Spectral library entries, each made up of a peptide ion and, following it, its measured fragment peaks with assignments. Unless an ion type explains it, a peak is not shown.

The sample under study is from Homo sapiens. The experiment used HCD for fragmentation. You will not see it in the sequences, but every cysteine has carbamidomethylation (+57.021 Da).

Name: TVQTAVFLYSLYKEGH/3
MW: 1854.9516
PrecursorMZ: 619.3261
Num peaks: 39
110.072 6 Imm-H
120.081 11 Imm-F
136.076 13 Imm-Y
145.098 2 internal TA-28
156.077 10 y1
173.092 2 internal TA
173.129 100 a2
201.124 17 b2
212.103 6 internal QT-18
213.101 9 y2
219.149 2 internal VF-28
228.135 2 internal VQ
230.114 7 internal QT
233.165 7 internal FL-28
247.145 6 internal VF
261.160 3 internal FL
272.162 2 internal TAV
292.165 2 internal YK
317.154 2 y5(2+)
318.181 2 internal AVF
324.130 5 y3-18
342.141 7 y3
365.183 2 y6-17(2+)
400.220 2 internal VQTA
470.239 11 y4
498.745 3 y8(2+)
628.822 7 y10(2+)
633.300 18 y5
678.349 3 y11(2+)
713.875 2 y12(2+)
746.380 9 y6
815.412 2 y7-18
819.430 3 y14-18(2+)
819.917 2 y14-17(2+)
833.414 22 y7
978.474 2 y8-18
996.481 27 y8
1109.568 9 y9
1256.627 10 y10
Match confidence: high

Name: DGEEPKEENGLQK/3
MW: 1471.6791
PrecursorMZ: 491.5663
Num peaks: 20
129.102 57 y1-18
130.086 9 y1-17
145.060 28 a2
147.113 29 y1
173.056 44 b2
187.071 11 internal GE
226.154 26 internal PK
257.159 7 y2-18
258.144 24 y2-17
275.171 11 y2
284.086 14 b3-18
302.098 24 b3
445.276 23 y4
513.265 9 y9-17(2+)
521.781 100 y9(2+)
559.317 7 y5
577.296 86 y10-18(2+)
671.340 8 y6-17
688.357 12 y6
817.409 27 y7
Match confidence: high

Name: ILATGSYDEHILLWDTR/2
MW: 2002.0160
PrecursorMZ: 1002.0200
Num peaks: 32
110.071 5 Imm-H
136.076 11 Imm-Y
158.093 2 y1-17
175.120 5 y1
199.181 21 a2
227.176 25 b2
251.149 2 internal HI
276.167 100 y2
298.214 11 b3
391.196 12 y3
577.276 27 y4
690.354 25 y5
802.900 5 y13(2+)
803.440 36 y6
853.411 24 y14(2+)
879.920 5 y15-18(2+)
888.929 29 y15(2+)
916.527 23 y7
993.016 12 precursor-18(2+)
1053.586 19 y8
1087.493 19 b10
1182.628 15 y9
1200.610 19 b11
1297.659 16 y10
1313.677 12 b12
1426.754 12 b13
1460.708 13 y11
1547.737 4 y12
1604.773 14 y13
1605.769 17 y13 isotope
1705.817 6 y14
1727.886 11 b15
Match confidence: high